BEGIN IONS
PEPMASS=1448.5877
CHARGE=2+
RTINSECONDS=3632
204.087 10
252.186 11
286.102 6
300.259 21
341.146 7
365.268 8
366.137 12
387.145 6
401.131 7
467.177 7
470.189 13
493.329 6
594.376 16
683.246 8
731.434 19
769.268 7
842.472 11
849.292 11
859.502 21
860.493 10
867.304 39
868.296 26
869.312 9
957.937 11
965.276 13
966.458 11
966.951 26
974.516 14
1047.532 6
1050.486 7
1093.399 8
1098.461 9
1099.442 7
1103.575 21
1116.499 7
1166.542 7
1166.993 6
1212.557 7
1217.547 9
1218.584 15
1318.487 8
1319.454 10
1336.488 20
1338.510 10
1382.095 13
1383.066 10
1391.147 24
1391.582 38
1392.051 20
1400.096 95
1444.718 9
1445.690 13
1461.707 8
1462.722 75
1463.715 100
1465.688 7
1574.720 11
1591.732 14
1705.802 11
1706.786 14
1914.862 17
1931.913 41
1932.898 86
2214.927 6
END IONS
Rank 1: YSDTTDS(+79.97)DPENEPFDEDQHTQITK(+4.03) [0.80]; YSDTT(+79.97)DSDPENEPFDEDQHTQITK(+4.03) [0.15]
Localization is not certain.
From protein: Phosphatidylinositol 3,4,5-trisphosphate 3-phosphatase and dual-specificity protein phosphatase PTEN (PTEN, P60484); Location: 379-402; Species: Homo sapiens
Fragment assignments under the best match: y2 252.186; int. PEN 341.146; y3 365.268; b3 366.137; b4 467.177; int. PENE 470.189; y4 493.329; y5 594.376; b6 683.246; y6 731.434; y7-NH3 842.472; y7 859.502; b8-H3PO4 867.304; y16-NH3++ 957.937; b8 965.276; y16++ 966.458; y8 974.516; b10-H3PO4 1093.399; y18-H2O++ 1098.461; y9 1103.575; y10 1218.584; b12-H3PO4 1336.488; y12-H2O 1444.718; y12-NH3 1445.690; y12 1462.722; y12 isotope 1463.715; y13-NH3 1574.720; y13 1591.732; y14 1705.802; y16-NH3 1914.862; y16 1931.913

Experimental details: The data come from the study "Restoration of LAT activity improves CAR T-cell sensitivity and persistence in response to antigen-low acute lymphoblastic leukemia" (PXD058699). In terms of species, the sample is from Homo sapiens. Recorded for this sample: strain: Jurkat (CD22BBz CAR clone) co-incubated with NALM6; material: cells; time: 15 min co-incubation; extract: phosphopeptides (TiO2 and Fe-NTA enrichment); fraction: high pH fraction 5. Peptides were produced with trypsin as the protease. The mass spectrometer used was Q Exactive HF-X, with HCD as the fragmentation method.